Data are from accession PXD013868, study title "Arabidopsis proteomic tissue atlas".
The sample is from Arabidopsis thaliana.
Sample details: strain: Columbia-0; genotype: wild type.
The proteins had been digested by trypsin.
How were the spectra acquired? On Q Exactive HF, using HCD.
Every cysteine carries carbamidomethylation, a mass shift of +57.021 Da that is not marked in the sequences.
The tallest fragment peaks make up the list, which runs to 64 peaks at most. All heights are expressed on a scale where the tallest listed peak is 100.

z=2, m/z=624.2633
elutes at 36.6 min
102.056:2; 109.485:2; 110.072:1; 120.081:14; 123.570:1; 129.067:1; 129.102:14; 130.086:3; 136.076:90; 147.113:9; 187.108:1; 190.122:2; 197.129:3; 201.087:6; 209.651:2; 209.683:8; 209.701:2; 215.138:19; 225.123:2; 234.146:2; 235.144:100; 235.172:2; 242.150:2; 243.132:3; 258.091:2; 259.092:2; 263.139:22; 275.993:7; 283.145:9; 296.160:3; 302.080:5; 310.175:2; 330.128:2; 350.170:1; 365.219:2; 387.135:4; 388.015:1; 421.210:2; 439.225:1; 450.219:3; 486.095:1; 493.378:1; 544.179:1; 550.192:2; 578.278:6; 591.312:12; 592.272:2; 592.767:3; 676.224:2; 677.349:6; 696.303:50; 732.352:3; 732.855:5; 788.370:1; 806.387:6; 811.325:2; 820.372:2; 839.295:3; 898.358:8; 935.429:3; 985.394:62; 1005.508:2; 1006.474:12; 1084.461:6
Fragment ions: {"y1": 147.11, "y2": 310.18, "y3": 439.23, "y5": 696.30, "y6": 811.33, "y7": 898.36, "y8": 985.39, "y9": 1084.46, "b2": 263.14, "b3": 350.17, "y1-H2O": 129.10, "y1-NH3": 130.09, "y3-H2O": 421.21, "a2": 235.14, "internal-VS": 187.11, "internal-PC": 258.09, "internal-PCE": 387.14, "Imm-E": 102.06, "Imm-Y": 136.08}
Peptide matches:
1. YVSSDPCEYK (confidence 0.99)
Elemental formula: C54H78N12O20S | Share of listed intensity explained: 68% | Observed mass: 1246.512 Da | Stretches of unproven order: P6-C7
Probable second peptide in the scan: EIAEEVQSESK, charge 2, m/z 624.80; its peaks: y2 234.15, b2 243.13, y4 450.22, y5 578.28, y6 677.35, y7 806.39, y8 935.43, y9 1006.47